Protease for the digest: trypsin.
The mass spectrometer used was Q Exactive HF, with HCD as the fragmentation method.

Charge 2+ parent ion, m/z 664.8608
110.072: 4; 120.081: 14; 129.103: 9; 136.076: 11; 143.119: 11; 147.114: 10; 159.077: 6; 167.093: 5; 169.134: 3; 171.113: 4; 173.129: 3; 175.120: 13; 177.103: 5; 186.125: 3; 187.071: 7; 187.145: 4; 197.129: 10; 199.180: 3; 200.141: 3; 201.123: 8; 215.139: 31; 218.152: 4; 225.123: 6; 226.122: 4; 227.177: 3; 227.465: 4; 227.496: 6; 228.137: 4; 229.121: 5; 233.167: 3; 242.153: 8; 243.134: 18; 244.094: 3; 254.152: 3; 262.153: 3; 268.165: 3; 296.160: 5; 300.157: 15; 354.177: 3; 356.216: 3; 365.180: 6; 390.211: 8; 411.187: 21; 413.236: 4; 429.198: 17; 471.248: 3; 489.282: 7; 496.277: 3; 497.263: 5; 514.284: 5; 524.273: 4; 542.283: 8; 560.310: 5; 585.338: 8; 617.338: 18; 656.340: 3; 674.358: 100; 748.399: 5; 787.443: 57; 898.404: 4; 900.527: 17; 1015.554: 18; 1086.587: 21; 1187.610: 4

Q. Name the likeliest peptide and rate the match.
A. {"ELADLLGGAVGASR": 0.99}

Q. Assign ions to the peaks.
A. internal LG-28 at 143.119, internal AS at 159.077, internal LG at 171.113, y1 at 175.120, internal AD at 187.071, internal LL-28 at 199.180, internal DL-28 at 201.123, a2 at 215.139, b2-18 at 225.123, internal LL at 227.177, internal DL at 229.121, b2 at 243.134, y2 at 262.153, b3-18 at 296.160, internal LAD at 300.157, y4 at 390.211, b4-18 at 411.187, b4 at 429.198, y5 at 489.282, a5 at 514.284, b5-18 at 524.273, b5 at 542.283, y6 at 560.310, y7 at 617.338, y8 at 674.358, y9 at 787.443, y10 at 900.527, y11 at 1015.554, y12 at 1086.587

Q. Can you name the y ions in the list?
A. y1, y2, y4, y5, y6, y7, y8, y9, y10, y11 and y12.

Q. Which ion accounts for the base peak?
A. The peak at m/z 674.358 is assigned to y8, which represents the last 8 residues (GGAVGASR), charge 1+.

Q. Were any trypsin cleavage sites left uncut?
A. No missed sites.

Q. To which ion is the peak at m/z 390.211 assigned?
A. Ion: y4. m/z: 390.211. Corresponds to the last 4 residues (GASR), charge 1+.